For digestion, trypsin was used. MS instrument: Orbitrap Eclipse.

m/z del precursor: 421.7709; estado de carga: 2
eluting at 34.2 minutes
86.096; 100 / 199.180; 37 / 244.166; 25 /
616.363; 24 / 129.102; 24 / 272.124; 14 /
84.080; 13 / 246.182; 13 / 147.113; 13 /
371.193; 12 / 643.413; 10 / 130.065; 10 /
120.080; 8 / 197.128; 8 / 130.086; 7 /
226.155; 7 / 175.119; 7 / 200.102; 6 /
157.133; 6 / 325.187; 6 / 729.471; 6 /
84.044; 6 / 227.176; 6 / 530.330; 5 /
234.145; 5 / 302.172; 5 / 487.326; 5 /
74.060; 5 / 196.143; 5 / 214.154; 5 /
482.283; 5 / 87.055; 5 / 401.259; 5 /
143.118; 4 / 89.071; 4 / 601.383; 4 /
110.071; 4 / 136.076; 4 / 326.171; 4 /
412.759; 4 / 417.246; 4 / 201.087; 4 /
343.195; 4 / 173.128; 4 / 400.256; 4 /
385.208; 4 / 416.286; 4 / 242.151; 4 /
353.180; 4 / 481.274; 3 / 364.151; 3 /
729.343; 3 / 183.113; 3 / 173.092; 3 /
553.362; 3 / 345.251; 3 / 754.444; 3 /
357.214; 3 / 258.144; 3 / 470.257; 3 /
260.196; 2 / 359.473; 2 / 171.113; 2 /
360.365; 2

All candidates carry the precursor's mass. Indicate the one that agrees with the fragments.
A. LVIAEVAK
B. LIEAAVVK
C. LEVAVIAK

Candidate B.

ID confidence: confident, 99%
Interpreted peaks:
| m/z | ion |
|---|---|
| 84.04 | immonium E-H2O |
| 84.08 | immonium K-NH3 |
| 86.10 | immonium L/I |
| 129.10 | y1-H2O+ |
| 130.09 | y1-NH3+ |
| 143.12 | internal AV-CO |
| 147.11 | y1+ |
| 171.11 | internal AV |
| 173.09 | internal EA-CO |
| 199.18 | a2+ |
| 201.09 | internal EA |
| 227.18 | b2+ |
| 242.15 | internal AAV |
| 244.17 | y5++ |
| 246.18 | y2+ |
| 272.12 | internal EAA |
| 345.25 | y3+ |
| 371.19 | internal EAAV |
| 385.21 | internal IEAA |
| 416.29 | y4+ |
| 487.33 | y5+ |
| 616.36 | y6+ |